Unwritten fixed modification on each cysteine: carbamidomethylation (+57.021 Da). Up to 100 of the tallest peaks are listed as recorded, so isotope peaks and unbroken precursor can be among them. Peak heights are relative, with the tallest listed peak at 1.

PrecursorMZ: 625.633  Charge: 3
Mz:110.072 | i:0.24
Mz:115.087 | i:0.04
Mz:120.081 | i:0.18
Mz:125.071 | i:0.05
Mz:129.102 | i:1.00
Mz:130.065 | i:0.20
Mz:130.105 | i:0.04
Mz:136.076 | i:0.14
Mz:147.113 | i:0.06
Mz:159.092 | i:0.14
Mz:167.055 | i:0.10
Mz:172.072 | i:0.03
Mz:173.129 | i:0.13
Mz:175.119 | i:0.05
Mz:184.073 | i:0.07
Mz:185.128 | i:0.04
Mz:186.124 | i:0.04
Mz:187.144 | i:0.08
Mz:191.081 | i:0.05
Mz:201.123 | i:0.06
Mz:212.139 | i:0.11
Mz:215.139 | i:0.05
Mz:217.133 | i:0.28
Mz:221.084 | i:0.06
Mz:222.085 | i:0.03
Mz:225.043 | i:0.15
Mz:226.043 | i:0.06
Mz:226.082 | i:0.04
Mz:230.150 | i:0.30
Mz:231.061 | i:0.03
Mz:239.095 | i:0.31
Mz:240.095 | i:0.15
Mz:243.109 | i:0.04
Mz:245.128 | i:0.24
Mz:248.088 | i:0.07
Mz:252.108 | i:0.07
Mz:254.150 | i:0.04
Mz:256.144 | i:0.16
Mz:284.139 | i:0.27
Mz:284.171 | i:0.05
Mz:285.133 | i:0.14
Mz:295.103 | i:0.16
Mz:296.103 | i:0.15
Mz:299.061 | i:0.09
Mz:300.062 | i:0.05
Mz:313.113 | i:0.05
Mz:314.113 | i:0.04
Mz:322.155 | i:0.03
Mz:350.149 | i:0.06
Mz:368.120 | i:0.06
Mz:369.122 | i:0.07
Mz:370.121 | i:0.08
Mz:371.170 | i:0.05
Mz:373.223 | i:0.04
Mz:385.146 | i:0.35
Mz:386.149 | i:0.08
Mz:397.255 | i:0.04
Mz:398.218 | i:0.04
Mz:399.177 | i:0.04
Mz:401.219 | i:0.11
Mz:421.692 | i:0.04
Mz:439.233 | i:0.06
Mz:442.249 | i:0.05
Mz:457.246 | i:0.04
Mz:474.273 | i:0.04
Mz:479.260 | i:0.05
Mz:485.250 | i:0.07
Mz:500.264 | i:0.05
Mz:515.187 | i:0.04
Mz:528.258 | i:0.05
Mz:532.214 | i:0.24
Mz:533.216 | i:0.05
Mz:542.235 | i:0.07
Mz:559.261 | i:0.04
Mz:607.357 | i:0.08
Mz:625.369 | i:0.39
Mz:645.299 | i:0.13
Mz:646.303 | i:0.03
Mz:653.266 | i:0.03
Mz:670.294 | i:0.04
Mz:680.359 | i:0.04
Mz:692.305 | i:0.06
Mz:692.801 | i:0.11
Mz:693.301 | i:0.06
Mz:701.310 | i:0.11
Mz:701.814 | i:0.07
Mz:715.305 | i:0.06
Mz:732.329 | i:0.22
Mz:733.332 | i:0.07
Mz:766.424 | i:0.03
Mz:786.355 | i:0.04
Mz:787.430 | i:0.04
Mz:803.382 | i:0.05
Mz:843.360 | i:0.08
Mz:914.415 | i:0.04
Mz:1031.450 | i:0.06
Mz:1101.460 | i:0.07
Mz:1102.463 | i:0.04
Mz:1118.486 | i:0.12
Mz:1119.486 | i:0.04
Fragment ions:
ion	m/z
y2	248.09
y3	385.15
y4	532.21
y5	645.30
y6	732.33
y9	1031.45
y10	1118.49
y12^2	701.31
b2	230.15
b4	474.27
y2-NH3	231.06
y3-NH3	368.12
y3-H2O^2	184.07
y4-NH3	515.19
y6-NH3	715.31
y7-NH3	843.36
y7-H2O^2	421.69
y10-NH3	1101.46
y12-H2O^2	692.31
y12-NH3^2	692.80
b2-H2O	212.14
b4-NH3	457.25
int(PWS)	371.17
int(KPF)	373.22
int(LFH)	398.22
int(FHN)	399.18
int(SLFH)	485.25
int(PFPW)	528.26
int(PWSGN)	542.24
int(PWSGNQ)	670.29
imm H	110.07
imm F	120.08
imm W	159.09
y3 13C	386.15
y4 13C	533.22
y5 13C	646.30
y12-NH3^2 13C	693.30
y12^2 13C	701.81
y6 13C	733.33
y10-NH3 13C	1102.46
y10 13C	1119.49
First choice: TKPFPWSGNQSLFHND
ID confidence: almost certain
Could also be: n/a
Chemical formula: C86H119N23O25
Monoisotopic mass: 1873.8747 Da
Share of listed intensity explained: 38%
Bond coverage: 9 of 15
From protein: Cytochrome c oxidase, subunit VIa/COX13 (A0A0F7SHP4)
Order not shown by the fragments: T1-K2, P3-F4, P5-W6, G8-Q10, N15-D16

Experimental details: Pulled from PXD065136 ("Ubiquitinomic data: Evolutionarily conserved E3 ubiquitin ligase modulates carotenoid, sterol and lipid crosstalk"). The sample was prepared from Phaffia rhodozyma. Sample conditions: strain: CBS 6938; genotype: wild type; material: cells; time: 12 h culture; extract: K-ε-GG ubiquitin remnant peptide enrichment. Proteins were digested with trypsin. The measurements used Q Exactive HF-X as the mass spectrometer and HCD for fragmentation.